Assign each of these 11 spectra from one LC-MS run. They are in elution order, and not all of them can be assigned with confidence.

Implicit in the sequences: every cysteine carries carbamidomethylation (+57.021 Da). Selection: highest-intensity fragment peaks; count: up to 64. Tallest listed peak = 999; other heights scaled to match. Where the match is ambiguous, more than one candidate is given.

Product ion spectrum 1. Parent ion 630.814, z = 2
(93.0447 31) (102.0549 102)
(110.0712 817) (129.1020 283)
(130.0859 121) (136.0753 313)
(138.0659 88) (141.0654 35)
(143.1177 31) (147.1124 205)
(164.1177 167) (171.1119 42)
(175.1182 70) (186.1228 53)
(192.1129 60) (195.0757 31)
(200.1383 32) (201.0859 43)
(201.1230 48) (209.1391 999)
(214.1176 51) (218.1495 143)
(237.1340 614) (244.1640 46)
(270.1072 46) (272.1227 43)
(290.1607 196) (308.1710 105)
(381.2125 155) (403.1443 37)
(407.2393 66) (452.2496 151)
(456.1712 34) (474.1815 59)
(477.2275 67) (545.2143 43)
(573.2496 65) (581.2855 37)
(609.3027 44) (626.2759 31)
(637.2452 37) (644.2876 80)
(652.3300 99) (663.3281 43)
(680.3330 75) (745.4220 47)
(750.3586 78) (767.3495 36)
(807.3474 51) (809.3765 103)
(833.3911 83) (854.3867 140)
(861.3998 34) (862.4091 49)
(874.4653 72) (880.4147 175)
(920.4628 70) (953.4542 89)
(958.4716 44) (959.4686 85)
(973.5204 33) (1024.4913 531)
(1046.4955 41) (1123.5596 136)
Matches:
#1 NPEGLSSVTNDK 75%
#2 anything else 25%
Measured neutral mass: 1259.613 Da
Fragment matches: 102.0549 -> E immonium, 129.1020 -> y1-H2O, 130.0859 -> y1-NH3, 147.1124 -> y1, 195.0757 -> b2-NH3, 477.2275 -> y4, 663.3281 -> y6, 750.3586 -> y7, 767.3495 -> b8-NH3, 920.4628 -> y9

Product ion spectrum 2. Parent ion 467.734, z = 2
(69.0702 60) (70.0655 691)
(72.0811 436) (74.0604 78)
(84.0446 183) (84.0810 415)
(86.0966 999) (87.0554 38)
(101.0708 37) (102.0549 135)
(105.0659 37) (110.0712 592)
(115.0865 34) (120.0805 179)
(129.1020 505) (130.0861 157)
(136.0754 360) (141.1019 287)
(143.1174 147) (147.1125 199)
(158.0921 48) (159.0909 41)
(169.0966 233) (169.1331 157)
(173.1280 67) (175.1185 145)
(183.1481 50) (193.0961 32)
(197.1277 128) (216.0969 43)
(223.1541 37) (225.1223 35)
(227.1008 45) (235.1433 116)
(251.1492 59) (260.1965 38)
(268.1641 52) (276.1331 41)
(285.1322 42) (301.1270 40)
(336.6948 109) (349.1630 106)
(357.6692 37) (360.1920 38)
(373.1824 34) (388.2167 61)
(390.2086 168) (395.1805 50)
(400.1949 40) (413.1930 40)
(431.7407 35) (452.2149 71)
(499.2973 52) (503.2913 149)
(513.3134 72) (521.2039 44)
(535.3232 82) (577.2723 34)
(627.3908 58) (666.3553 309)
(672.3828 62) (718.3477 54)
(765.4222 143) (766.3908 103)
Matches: no peptide assigned
Measured neutral mass: 933.453 Da

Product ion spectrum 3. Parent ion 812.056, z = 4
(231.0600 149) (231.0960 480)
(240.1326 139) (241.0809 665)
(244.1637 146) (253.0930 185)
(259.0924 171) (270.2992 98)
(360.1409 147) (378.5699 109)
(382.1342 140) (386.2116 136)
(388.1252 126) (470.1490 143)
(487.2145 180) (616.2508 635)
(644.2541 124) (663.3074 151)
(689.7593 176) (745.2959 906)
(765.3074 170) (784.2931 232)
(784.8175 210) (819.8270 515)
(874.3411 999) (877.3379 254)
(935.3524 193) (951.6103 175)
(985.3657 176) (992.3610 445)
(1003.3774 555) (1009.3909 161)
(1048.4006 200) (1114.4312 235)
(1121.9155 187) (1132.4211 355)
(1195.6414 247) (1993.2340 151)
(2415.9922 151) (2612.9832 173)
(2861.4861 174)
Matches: none found
Measured neutral mass: 3244.195 Da

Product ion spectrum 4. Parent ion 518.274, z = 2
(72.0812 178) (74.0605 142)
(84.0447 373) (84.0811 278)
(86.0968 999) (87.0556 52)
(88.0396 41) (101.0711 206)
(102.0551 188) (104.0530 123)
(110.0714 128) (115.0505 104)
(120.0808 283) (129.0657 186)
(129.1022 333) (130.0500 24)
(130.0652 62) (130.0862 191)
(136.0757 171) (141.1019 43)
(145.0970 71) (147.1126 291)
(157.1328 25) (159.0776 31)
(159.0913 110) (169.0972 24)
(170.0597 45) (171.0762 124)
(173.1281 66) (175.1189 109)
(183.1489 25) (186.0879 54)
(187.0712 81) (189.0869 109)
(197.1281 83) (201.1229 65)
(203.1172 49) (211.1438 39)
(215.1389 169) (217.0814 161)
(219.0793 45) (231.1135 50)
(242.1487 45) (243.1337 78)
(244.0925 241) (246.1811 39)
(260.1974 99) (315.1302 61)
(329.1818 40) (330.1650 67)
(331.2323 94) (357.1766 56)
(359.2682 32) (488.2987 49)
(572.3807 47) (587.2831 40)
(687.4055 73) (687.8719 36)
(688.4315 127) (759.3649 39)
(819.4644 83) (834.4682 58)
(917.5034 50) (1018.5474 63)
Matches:
#1 SEMIVSEIK 65%
#2 anything else 35%
Measured neutral mass: 1034.533 Da
Fragment matches: 72.0812 -> V immonium, 84.0447 -> E-H2O immonium, 84.0811 -> K-NH3 immonium, 86.0968 -> L/I immonium, 102.0551 -> E immonium, 104.0530 -> M immonium, 129.1022 -> y1-H2O, 130.0862 -> y1-NH3, 147.1126 -> y1, 189.0869 -> a2, 217.0814 -> b2, 260.1974 -> y2, 330.1650 -> int. SEI, 688.4315 -> y6, 819.4644 -> y7

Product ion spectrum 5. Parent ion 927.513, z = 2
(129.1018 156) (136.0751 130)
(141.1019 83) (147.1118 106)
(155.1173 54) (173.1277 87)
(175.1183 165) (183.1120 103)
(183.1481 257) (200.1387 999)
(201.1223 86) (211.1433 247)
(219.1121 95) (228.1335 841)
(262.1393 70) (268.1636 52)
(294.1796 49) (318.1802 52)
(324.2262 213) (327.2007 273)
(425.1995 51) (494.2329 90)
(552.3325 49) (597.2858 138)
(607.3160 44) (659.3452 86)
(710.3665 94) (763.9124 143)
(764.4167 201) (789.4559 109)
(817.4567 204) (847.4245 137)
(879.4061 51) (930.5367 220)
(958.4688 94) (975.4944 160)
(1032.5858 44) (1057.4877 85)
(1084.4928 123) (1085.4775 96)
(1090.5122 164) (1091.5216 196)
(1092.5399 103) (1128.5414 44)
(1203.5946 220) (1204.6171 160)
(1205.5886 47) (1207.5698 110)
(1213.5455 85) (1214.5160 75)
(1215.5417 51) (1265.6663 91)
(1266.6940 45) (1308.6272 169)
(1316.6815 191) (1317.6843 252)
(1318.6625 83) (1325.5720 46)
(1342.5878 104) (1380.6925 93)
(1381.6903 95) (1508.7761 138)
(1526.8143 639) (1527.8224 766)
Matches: no peptide assigned
Measured neutral mass: 1853.011 Da

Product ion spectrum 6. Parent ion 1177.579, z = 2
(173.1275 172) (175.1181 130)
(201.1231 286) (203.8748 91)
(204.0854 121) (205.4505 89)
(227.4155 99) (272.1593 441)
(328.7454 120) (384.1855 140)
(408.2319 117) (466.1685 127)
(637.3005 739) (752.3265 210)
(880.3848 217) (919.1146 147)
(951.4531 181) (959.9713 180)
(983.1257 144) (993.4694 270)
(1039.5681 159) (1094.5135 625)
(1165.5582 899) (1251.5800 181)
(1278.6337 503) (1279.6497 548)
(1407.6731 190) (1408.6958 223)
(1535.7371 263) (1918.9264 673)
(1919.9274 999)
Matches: none found
Measured neutral mass: 2353.143 Da
Several fragments fit a peptide of similar m/z: TVAYPSAQQELATLQDYANNR (2+, m/z 1177.08): 175.1181 -> y1, 201.1231 -> b2, 272.1593 -> b3, 637.3005 -> y5, 880.3848 -> y7, 993.4694 -> y8, 1165.5582 -> y10, 1535.7371 -> y13, 1918.9264 -> y17

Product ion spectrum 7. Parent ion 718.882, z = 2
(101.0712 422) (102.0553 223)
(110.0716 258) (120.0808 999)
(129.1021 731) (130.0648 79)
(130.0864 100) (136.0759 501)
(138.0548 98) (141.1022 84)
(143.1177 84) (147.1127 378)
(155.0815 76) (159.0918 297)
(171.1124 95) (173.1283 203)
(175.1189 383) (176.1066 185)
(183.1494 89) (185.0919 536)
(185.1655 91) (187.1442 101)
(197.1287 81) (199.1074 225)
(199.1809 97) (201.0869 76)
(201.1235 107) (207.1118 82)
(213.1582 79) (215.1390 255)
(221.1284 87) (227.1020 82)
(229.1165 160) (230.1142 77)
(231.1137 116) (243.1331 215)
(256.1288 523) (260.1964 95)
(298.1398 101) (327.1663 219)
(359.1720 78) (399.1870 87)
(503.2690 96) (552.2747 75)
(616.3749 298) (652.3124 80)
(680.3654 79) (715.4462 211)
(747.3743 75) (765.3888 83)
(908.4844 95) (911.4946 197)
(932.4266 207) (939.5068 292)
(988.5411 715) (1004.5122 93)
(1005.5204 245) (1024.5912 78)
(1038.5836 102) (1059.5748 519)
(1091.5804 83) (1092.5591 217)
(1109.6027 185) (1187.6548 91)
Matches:
#1 TPEAVTSFLSGLSK 65%
#2 anything else 35%
Measured neutral mass: 1435.749 Da
Fragment matches: 102.0553 -> E immonium, 120.0808 -> F immonium, 129.1021 -> y1-H2O, 130.0864 -> y1-NH3, 147.1127 -> y1, 171.1124 -> a2, 199.1074 -> b2, 399.1870 -> b4, 939.5068 -> y9, 1038.5836 -> y10

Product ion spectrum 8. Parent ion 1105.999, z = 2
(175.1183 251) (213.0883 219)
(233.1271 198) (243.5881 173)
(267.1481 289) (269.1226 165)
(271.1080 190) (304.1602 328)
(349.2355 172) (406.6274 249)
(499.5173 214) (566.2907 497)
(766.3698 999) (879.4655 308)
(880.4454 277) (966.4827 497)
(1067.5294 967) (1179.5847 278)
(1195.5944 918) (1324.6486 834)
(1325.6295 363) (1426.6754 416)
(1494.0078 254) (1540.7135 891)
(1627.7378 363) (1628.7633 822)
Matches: no reliable match
Measured neutral mass: 2209.983 Da

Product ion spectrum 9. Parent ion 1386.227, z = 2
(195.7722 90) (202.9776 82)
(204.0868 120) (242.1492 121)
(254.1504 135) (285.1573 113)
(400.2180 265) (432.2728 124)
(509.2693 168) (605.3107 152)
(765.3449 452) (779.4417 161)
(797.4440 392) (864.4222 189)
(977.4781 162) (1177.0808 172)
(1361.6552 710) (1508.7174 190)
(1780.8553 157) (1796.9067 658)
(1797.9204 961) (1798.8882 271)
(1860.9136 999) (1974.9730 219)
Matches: none found
Measured neutral mass: 2770.439 Da

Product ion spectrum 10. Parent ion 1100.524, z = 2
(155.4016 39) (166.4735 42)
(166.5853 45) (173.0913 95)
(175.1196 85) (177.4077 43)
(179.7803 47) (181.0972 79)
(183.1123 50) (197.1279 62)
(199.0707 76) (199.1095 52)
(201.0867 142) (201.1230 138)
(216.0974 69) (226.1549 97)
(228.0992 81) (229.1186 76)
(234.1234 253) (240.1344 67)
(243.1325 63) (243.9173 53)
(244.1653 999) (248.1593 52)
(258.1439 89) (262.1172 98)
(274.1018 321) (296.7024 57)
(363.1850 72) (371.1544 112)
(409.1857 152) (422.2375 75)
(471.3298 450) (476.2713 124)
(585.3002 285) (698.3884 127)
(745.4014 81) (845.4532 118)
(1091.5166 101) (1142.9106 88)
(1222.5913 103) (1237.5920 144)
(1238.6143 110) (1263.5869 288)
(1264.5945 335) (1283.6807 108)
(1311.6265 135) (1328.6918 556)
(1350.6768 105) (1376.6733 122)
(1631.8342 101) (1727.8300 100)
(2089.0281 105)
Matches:
#1 NFFTGGTM(+15.99)PSADLFLYFQK 90%
Theoretical neutral mass: 2199.0347 Da; Backbone bonds with an ion: 7 of 18; Measured neutral mass: 2199.033 Da
Fragment matches: 216.0974 -> int. TGG, 234.1234 -> a2, 258.1439 -> y2-NH3, 262.1172 -> b2, 274.1018 -> int. SAD, 371.1544 -> int. PSAD, 409.1857 -> b3, 422.2375 -> y3, 585.3002 -> y4, 698.3884 -> y5, 845.4532 -> y6, 1091.5166 -> parent-H2O^2, 1328.6918 -> y11

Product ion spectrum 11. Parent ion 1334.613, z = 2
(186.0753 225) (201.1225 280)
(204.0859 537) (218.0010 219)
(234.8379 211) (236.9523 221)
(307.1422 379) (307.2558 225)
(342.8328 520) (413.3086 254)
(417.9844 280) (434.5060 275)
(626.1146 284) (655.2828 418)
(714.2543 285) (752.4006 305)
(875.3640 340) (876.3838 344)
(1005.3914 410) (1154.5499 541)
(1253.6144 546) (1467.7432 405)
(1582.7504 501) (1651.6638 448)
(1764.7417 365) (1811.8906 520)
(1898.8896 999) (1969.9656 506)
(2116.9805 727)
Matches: unidentified
Measured neutral mass: 2667.211 Da

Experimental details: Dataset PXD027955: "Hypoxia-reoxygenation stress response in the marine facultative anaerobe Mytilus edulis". Species sampled: Mytilus edulis. Digest: trypsin. Analysis was carried out on Q Exactive.